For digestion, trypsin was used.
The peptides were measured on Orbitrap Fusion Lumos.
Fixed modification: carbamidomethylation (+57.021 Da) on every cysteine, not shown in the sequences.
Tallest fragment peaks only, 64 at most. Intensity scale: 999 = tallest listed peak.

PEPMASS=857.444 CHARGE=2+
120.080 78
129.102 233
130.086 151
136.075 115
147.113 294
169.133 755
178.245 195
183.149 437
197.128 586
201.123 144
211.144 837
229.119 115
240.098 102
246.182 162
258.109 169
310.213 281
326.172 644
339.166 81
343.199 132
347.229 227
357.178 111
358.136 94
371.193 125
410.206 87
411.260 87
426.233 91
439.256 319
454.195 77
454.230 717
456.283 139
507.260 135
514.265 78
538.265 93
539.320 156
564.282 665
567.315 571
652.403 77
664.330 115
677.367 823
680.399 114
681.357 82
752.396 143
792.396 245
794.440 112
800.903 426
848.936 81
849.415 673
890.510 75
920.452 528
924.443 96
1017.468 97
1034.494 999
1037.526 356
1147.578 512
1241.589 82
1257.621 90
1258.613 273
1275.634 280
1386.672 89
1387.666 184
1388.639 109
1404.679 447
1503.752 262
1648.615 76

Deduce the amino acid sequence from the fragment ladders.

The precursor ion (m/z 857.444, charge 2+) has a neutral mass of 1712.873 Da.

In the y series, reading runs from the C-terminus and begins at water plus a proton (19.018):
y1 147.113: +128.095 = K
y2 246.182: +99.069 = V
y3 347.229: +101.047 = T
y4 507.260: +160.031 = C(+57.02)
y5 564.282: +57.022 = G
y6 677.367: +113.085 = L/I
y7 792.396: +115.029 = D
y8 849.415: +57.019 = G
y9 920.452: +71.037 = A
y10 1034.494: +114.042 = N
y11 1147.578: +113.084 = L/I
y12 1275.634: +128.056 = Q
y13 1404.679: +129.045 = E
y14 1503.752: +99.073 = V
The last y ion falls 210.13 short of MH+, which corresponds to maybe L/I + P; order not shown

b ions in order from the N-terminus, measured from a proton (1.007):
b2 211.144: +210.137 = maybe L/I + P; order not shown
b3 310.213: +99.069 = V
b4 439.256: +129.043 = E
b5 567.315: +128.059 = Q
b6 680.399: +113.084 = L/I
b7 794.440: +114.041 = N
b(n) 1037.526: +243.086 = maybe D + Q, or E + N, or G + W; order not shown

From these steps alone: (210.137 Da)VEQLNAGDLGCTVK. Mass does not tell L from I, so L stands for either.

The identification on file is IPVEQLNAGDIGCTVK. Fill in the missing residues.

IP weighs 210.137, for the gap of 210.137.
The whole peptide comes to 1712.877 Da, against 1712.873 measured.

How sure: firm
Fragment assignments: 129.10 is y1-18 | 130.09 is y1-17 | 147.11 is y1 | 169.13 is internal PV-28 | 183.15 is a2 | 197.13 is internal PV | 201.12 is internal TV | 211.14 is b2 | 229.12 is internal VE | 240.10 is internal EQ-18 | 246.18 is y2 | 258.11 is internal EQ | 310.21 is b3 | 326.17 is internal PVE | 339.17 is internal VEQ-18 | 347.23 is y3 | 357.18 is internal VEQ | 358.14 is internal NAGD | 371.19 is internal EQL | 411.26 is a4 | 439.26 is b4 | 454.23 is internal PVEQ | 507.26 is y4 | 539.32 is a5 | 564.28 is y5 | 567.32 is b5 | 652.40 is a6 | 677.37 is y6 | 680.40 is b6 | 681.36 is internal PVEQLN | 792.40 is y7 | 794.44 is b7 | 800.90 is y15^2+ | 848.94 is parent-17^2+ | 849.42 is y8 | 920.45 is y9 | 1017.47 is y10-17 | 1034.49 is y10 | 1037.53 is b10 | 1147.58 is y11 | 1257.62 is y12-18 | 1258.61 is y12-17 | 1275.63 is y12 | 1386.67 is y13-18 | 1387.67 is y13-17 | 1404.68 is y13 | 1503.75 is y14